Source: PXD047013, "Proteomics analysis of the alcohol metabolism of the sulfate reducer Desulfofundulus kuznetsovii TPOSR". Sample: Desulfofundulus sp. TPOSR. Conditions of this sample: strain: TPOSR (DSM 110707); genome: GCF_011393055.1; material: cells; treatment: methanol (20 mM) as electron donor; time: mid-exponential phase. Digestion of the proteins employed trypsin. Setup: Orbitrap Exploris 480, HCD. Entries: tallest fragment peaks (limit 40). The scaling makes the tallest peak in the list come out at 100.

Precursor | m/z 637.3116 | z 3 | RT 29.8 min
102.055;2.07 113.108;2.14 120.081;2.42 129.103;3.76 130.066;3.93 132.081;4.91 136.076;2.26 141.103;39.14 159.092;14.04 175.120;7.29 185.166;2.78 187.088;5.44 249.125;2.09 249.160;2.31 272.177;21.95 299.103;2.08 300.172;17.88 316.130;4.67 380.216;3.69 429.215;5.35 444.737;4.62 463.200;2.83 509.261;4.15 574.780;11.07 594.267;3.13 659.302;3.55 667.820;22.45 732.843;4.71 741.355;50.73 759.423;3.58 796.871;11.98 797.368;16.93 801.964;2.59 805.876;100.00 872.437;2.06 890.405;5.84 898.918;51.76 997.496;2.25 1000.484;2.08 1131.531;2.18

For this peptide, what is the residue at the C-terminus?
Arginine (R).

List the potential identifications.
IWEFWMEEGKNRER
Estimated confidence: 0.99
Other candidates: none in contention

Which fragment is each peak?
| m/z | ion |
|---|---|
| 102.06 | immonium E |
| 120.08 | immonium F |
| 159.09 | immonium W |
| 175.12 | y1 |
| 272.18 | a2 |
| 300.17 | b2 |
| 316.13 | internal-WE |
| 380.22 | y6 2+ |
| 429.22 | b3 |
| 444.74 | y7 2+ |
| 463.20 | internal-WEF |
| 509.26 | y8 2+ |
| 574.78 | y9 2+ |
| 659.30 | y10-NH3 2+ |
| 667.82 | y10 2+ |
| 732.84 | y11-NH3 2+ |
| 741.36 | y11 2+ |
| 759.42 | y6 |
| 796.87 | y12-H2O 2+ |
| 797.37 | y12-NH3 2+ |
| 805.88 | y12 2+ |
| 890.41 | y13-NH3 2+ |
| 898.92 | y13 2+ |
| 1000.48 | y8-NH3 |
| 1131.53 | y9-NH3 |

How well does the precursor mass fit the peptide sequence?
Compared with the calculated m/z (637.3053), the error amounts to +9.9 ppm.